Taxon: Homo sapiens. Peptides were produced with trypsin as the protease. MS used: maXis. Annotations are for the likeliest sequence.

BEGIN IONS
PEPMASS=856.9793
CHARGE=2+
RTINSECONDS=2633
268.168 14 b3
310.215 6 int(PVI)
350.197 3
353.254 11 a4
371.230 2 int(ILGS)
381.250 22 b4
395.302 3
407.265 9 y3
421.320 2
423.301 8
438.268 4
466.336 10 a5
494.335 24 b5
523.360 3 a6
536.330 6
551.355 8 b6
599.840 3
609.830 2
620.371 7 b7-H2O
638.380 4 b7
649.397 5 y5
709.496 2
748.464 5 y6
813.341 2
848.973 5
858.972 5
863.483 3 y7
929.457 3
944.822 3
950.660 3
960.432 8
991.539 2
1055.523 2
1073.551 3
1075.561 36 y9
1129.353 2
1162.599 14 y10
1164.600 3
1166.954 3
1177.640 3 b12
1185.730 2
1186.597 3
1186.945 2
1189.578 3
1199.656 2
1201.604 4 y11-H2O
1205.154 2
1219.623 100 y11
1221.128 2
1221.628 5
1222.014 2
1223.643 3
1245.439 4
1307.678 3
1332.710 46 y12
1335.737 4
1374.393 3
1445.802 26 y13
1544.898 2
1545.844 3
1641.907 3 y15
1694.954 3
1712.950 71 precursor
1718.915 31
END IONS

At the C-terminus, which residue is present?
Lysine, K.

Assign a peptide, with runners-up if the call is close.
APVILGSPDDVLEFLK [very strong]